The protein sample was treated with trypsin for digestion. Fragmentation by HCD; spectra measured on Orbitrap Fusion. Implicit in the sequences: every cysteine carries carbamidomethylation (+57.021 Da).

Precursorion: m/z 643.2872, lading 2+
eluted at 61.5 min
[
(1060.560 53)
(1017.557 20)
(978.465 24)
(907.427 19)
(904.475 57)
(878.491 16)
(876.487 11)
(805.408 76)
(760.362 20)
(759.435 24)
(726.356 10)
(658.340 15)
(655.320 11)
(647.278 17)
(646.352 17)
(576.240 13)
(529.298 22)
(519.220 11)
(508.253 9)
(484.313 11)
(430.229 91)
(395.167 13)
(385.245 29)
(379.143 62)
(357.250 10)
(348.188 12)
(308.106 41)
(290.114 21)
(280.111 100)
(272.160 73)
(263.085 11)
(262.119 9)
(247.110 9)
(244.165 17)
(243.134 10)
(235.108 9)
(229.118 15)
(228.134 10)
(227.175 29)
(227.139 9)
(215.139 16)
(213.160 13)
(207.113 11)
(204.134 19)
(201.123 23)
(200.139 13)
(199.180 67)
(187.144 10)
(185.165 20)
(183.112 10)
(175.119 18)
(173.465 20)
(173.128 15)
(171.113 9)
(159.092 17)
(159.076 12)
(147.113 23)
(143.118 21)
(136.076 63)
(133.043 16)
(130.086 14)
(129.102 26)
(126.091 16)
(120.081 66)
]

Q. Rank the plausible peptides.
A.
  CFAFLAGHESF (confident, 99%)

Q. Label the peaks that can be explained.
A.
519.220: y4
576.240: y5
647.278: y6
760.362: y7
907.427: y8
978.465: y9
308.106: b2
379.143: b3
235.108: y2-H2O
133.043: a1
280.111: a2
395.167: internal-AGHE
120.081: immonium F